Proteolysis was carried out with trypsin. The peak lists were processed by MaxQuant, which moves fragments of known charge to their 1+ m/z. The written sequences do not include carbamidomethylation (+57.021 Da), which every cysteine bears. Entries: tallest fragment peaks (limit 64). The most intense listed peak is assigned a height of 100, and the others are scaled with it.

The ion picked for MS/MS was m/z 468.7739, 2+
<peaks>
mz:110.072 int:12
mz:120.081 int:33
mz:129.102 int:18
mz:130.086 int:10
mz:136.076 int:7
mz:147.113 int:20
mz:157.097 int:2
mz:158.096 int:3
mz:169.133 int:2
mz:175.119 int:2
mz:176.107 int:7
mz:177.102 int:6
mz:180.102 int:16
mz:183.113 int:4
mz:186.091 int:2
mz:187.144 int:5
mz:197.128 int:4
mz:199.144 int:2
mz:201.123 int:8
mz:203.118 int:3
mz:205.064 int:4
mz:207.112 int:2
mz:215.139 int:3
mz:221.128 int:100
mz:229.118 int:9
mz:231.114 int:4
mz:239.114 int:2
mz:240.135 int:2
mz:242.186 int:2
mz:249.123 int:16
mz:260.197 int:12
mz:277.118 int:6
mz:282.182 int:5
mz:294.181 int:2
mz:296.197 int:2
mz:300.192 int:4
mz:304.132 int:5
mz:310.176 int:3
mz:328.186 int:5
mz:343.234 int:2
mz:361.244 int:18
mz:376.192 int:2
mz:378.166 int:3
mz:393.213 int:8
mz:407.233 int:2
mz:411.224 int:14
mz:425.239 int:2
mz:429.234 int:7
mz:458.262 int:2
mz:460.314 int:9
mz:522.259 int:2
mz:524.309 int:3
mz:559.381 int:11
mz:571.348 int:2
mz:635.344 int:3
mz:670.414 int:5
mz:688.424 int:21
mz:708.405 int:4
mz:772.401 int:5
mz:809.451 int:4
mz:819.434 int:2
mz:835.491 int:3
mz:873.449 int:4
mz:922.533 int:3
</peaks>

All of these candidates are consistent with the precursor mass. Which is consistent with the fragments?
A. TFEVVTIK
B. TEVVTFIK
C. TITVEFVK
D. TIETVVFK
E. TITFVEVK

Candidate A, TFEVVTIK. Totals of matched b and y ions: 9 for A, 4 for B, 3 for C, 4 for D and 3 for E.

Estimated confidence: high, 99%
Assignments:
147.113 y1
260.197 y2
361.244 y3
460.314 y4
559.381 y5
688.424 y6
835.491 y7
249.123 b2
378.166 b3
129.102 y1-H2O
130.086 y1-NH3
242.186 y2-H2O
343.234 y3-H2O
670.414 y6-H2O
231.114 b2-H2O
221.128 a2
183.113 internal-VT-H2O
187.144 internal-TI-CO
197.128 internal-TI-H2O
199.144 internal-VV
201.123 internal-VT
215.139 internal-TI
229.118 internal-EV
277.118 internal-FE
282.182 internal-VVT-H2O
300.192 internal-VVT
310.176 internal-EVV-H2O
328.186 internal-EVV
429.234 internal-EVVT
120.081 immonium F